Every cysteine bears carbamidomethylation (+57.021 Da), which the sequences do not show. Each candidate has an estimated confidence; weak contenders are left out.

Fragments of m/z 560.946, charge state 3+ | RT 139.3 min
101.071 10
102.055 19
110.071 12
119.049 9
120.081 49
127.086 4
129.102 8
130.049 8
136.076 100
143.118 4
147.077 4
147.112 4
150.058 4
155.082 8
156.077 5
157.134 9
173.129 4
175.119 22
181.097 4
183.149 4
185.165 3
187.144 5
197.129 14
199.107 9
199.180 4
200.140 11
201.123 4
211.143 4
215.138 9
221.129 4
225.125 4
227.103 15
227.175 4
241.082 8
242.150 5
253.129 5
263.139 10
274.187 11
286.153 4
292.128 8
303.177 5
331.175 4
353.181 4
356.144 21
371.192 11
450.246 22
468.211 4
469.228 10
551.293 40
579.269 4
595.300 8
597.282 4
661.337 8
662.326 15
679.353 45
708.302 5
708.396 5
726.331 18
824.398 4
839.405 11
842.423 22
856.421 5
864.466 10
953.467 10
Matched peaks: 175.119: y1 +R, 303.177: y2 +Q, 450.246: y3 +F, 551.293: y4 +T, 679.353: y5 +Q, 842.423: y6 +Y, 242.150: b2 +QL, 371.192: b3 +E, 597.282: b5 +PE, 726.331: b6 +E, 286.153: y2-NH3, 661.337: y5-H2O, 662.326: y5-NH3, 331.175: y5-H2O++, 824.398: y6-H2O, 225.125: b2-NH3, 353.181: b3-H2O, 101.071: a1, 199.107: internal-EP-CO, 227.103: internal-EP, 292.128: internal-YQ, 356.144: internal-EPE, 469.228: internal-LEPE, 102.055: imm E, 120.081: imm F, 136.076: imm Y
Putative peptide: QLEPEELYQTFQR [99%]
Mods: none | Chemical formula: C75H113N19O25 | Explained intensity: 66% | Bonds covered: 10 of 12 | Protein match: Elongation factor 2 (EEF2, P13639) | Position in protein: 168-180 | Precursor neutral mass: 1679.816 Da | Stretches of unproven order: Q1-L2, P4-E5

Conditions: Source species: Homo sapiens. Recorded for this sample: method: Q Exactive, LC-MS/MS. MS/MS fragmentation: HCD.